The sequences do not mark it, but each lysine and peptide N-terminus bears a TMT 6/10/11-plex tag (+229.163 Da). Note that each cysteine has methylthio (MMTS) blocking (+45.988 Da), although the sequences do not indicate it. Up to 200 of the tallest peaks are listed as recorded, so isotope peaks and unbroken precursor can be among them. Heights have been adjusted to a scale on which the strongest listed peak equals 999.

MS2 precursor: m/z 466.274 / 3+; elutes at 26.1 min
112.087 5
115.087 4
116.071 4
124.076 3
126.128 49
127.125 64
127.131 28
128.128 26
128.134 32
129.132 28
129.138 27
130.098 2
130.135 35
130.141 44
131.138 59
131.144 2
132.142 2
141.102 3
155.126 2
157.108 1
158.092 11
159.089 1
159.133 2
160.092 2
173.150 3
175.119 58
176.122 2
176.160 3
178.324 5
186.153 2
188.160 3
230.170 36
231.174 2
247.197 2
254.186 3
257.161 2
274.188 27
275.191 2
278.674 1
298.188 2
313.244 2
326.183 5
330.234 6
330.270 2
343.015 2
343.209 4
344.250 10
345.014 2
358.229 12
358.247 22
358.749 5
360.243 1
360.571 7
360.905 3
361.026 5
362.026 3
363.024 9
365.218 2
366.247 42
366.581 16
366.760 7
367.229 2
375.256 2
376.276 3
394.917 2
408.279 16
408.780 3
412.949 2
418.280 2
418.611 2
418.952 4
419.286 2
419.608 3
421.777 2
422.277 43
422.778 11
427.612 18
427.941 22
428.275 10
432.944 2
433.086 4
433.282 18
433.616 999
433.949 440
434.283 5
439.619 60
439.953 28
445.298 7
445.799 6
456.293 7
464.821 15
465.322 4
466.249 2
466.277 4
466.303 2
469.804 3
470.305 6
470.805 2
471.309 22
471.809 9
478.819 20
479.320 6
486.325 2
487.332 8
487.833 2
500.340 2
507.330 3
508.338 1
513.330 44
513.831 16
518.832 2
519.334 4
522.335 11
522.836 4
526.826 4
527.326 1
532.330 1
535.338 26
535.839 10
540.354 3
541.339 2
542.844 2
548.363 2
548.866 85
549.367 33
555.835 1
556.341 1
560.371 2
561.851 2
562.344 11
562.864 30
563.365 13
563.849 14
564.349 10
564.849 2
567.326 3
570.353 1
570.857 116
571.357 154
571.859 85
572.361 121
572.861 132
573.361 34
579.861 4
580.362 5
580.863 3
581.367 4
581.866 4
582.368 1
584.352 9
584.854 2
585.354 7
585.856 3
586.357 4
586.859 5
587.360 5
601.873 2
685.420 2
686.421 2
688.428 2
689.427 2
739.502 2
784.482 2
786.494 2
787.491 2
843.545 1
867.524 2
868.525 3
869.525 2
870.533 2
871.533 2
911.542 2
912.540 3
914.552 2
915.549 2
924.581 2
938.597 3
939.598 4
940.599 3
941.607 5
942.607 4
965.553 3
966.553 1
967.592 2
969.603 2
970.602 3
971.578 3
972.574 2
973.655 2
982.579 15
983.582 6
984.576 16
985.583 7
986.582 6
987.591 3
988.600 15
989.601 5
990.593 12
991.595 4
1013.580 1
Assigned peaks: y1+ +R (175.119), y2+ +V (274.188), b1+ +Q (358.229), b2++ +K (358.247), b3+ +Q (843.545), b3++ (422.277), b4++ +I (478.819), y1-H2O+ (157.108), y1-NH3+ (158.092), y2-NH3+ (257.161), y3-H3PO4+ (343.209), y4-H3PO4+ (456.293), y5-H3PO4+ (584.352), y6-H3PO4+ (941.607), y6-H3PO4++ (471.309), b4-NH3+ (939.598), b4-NH3++ (470.305), b5-H3PO4++ (513.330), b6-H3PO4++ (562.864), a1+ (330.234), p-H3PO4+++ (433.616), p+++ (466.277), internal-KQ (486.325), imm R-NH3 (112.087), intact tag (230.170), tag reporter (126.128), tag reporter (127.125), tag reporter (127.131), tag reporter (128.128), tag reporter (128.134), tag reporter (129.132), tag reporter (129.138), tag reporter (130.135), tag reporter (130.141), tag reporter (131.138), tag reporter (131.144), tag reporter M+1 (132.142), y1+ M+1 (176.122), intact tag M+1 (231.174), y2+ M+1 (275.191), b2++ M+1 (358.749), b3++ M+1 (422.778), p-H3PO4+++ M+1 (433.949), p-H3PO4+++ M+2 (434.283), b4-NH3++ M+1 (470.805), y6-H3PO4++ M+1 (471.809), b4++ M+1 (479.320), b5-H3PO4++ M+1 (513.831), b6-H3PO4++ M+1 (563.365), y5-H3PO4+ M+1 (585.354), y5-H3PO4+ M+2 (586.357), b4-NH3+ M+1 (940.599), y6-H3PO4+ M+1 (942.607)
Best candidate: QKQIS[+79.9663]VR (0.99)
PTMs: phosphorylation on S5 | Calculated mass: 1395.8005 Da | Intensity explained: 61% | Bond coverage: 6 of 6 | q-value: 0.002 | Protein's organism: Mus musculus | Observed mass: 1395.800 Da | Order not fixed by the main ion series: none

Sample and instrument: The sample was prepared from Mus musculus. The sample: strain: C57BL/6J; material: quadriceps muscle; extract: TiO2 phosphopeptide enrichment (acetyl-lysine flow-through); sex: male; mixed groups: young, aged, aged + Corylin, pooled reference. Protease used: trypsin. Instrument | Orbitrap Fusion Lumos.